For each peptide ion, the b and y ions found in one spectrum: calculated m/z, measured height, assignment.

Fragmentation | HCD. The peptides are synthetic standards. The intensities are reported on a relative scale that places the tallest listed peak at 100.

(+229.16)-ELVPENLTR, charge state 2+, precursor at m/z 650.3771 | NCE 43
175.119 [59] y(1)
276.167 [11] y(2)
359.213 [95] b(1)
389.251 [8] y(3)
472.297 [100] b(2)
503.294 [29] y(4)
571.365 [97] b(3)
632.336 [2] y(5)
668.418 [1] b(4)
729.389 [28] y(6)
797.461 [14] b(5)
828.457 [8] y(7)
911.504 [9] b(6)
941.541 [12] y(8)

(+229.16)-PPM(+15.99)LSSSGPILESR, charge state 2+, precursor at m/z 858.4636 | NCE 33
175.119 [3] y(1)
262.151 [8] y(2)
327.223 [1] b(1)
391.194 [1] y(3)
504.278 [1] y(4)
571.311 [1] b(3)
684.395 [1] b(4)
714.414 [1] y(6)
771.436 [2] y(7)
858.459 [100] b(6)
945.500 [2] y(9)
1002.513 [1] b(8)
1032.532 [2] y(10)
1145.616 [1] y(11)
1212.650 [1] b(10)
1325.734 [3] b(11)
1389.704 [1] y(13)
1454.776 [1] b(12)

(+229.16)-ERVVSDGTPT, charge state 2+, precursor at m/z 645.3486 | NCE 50
120.066 [2] y(1)
217.118 [100] y(2)
318.166 [1] y(3)
359.213 [22] b(1)
400.745 [3] b(5)++
458.258 [28] b(6)++
486.769 [4] b(7)++
515.314 [13] b(2)
614.382 [3] b(3)
713.451 [2] b(4)
800.483 [2] b(5)
915.510 [12] b(6)
972.531 [2] b(7)

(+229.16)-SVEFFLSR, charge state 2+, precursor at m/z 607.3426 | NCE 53
175.119 [52] y(1)
262.151 [11] y(2)
317.202 [43] b(1)
375.235 [5] y(3)
416.271 [34] b(2)
522.303 [3] y(4)
545.313 [100] b(3)
669.372 [5] y(5)
692.382 [19] b(4)
798.414 [2] y(6)
839.450 [2] b(5)

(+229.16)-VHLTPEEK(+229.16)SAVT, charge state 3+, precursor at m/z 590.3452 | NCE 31
110.071 [2] H immonium
120.066 [4] y(1)
219.134 [6] y(2)
233.652 [10] b(2)++
290.194 [24] b(3)++
329.239 [11] b(1)
340.718 [100] b(4)++
367.734 [1] y(5)++
389.245 [4] b(5)++
453.766 [8] b(6)++
466.298 [59] b(2)
545.303 [38] y(8)++
579.382 [35] b(3)
595.827 [2] y(9)++
680.429 [85] b(4)
696.916 [10] b(8)++
734.461 [6] y(5)
740.432 [6] b(9)++
775.951 [20] b(10)++
825.485 [4] b(11)++
863.504 [9] y(6)
992.546 [5] y(7)
1089.599 [30] y(8)

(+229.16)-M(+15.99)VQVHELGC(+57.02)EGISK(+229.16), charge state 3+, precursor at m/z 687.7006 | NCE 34
376.276 [29] y(1)
377.206 [6] b(1)
420.734 [72] b(5)++
463.308 [98] y(2)
476.274 [8] b(2)
485.255 [100] b(6)++
541.797 [22] b(7)++
570.308 [19] b(8)++
576.392 [19] y(3)
604.333 [41] b(3)
633.413 [78] y(4)
650.323 [8] b(9)++
679.850 [10] y(10)++
703.401 [56] b(4)
714.844 [7] b(10)++
743.355 [10] b(11)++
762.456 [31] y(5)
840.460 [5] b(5)
922.487 [18] y(6)
979.508 [46] y(7)
1092.592 [22] y(8)
1221.635 [7] y(9)

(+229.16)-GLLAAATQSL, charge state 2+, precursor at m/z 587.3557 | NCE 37
132.102 [13] y(1)
219.134 [21] y(2)
287.192 [3] b(1)
347.193 [2] y(3)
400.276 [16] b(2)
513.360 [34] b(3)
584.397 [90] b(4)
655.434 [100] b(5)
726.471 [61] b(6)
827.519 [18] b(7)
955.577 [5] b(8)

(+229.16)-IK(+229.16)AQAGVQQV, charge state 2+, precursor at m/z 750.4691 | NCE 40
118.086 [4] y(1)
246.145 [4] y(2)
343.254 [12] b(1)
374.203 [1] y(3)
485.826 [29] b(5)++
514.337 [100] b(6)++
563.871 [27] b(7)++
627.900 [21] b(8)++
691.930 [2] b(9)++
700.512 [14] b(2)
771.549 [8] b(3)
899.608 [13] b(4)
970.645 [10] b(5)
1027.666 [19] b(6)
1126.735 [5] b(7)
1254.793 [2] b(8)

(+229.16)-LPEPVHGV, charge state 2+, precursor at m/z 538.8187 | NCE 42
118.086 [1] y(1)
175.108 [2] y(2)
312.167 [53] y(3)
343.254 [100] b(1)
411.235 [2] y(4)
440.307 [6] b(2)
451.768 [2] b(6)++
480.279 [1] b(7)++
508.288 [5] y(5)
569.350 [96] b(3)
666.402 [20] b(4)
734.383 [2] y(7)
765.471 [40] b(5)

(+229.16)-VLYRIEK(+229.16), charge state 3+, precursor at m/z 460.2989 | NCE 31
253.163 [1] y(2)++
309.705 [9] y(3)++
329.239 [35] b(1)
376.276 [70] y(1)
381.247 [72] b(4)++
387.755 [5] y(4)++
437.789 [7] b(5)++
442.323 [82] b(2)
469.287 [10] y(5)++
502.311 [31] b(6)++
505.318 [100] y(2)
525.829 [40] y(6)++
605.386 [28] b(3)
618.402 [68] y(3)
1050.651 [2] y(6)

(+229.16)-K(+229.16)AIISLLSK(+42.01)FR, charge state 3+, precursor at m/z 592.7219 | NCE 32
175.119 [15] y(1)
294.218 [12] b(1)++
322.187 [2] y(2)
329.736 [30] b(2)++
346.708 [1] y(5)++
386.278 [100] b(3)++
442.820 [56] b(4)++
486.336 [39] b(5)++
492.293 [4] y(3)
542.878 [42] b(6)++
579.325 [20] y(4)
599.420 [37] b(7)++
642.936 [17] b(8)++
658.465 [1] b(2)
692.409 [21] y(5)
727.989 [4] b(9)++
771.549 [1] b(3)
801.523 [3] b(10)++
805.493 [8] y(6)
884.633 [1] b(4)
892.525 [23] y(7)
971.665 [2] b(5)
1005.609 [21] y(8)
1118.693 [4] y(9)
1189.730 [3] y(10)

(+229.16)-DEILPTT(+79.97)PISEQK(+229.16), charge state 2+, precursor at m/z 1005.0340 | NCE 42
345.197 [33] b(1)
376.276 [28] y(1)
474.240 [100] b(2)
504.334 [15] y(2)
587.324 [61] b(3)
633.377 [7] y(3)
700.408 [33] b(4)
720.409 [20] y(4)
797.461 [2] b(5)
833.493 [2] y(5)
930.546 [22] y(6)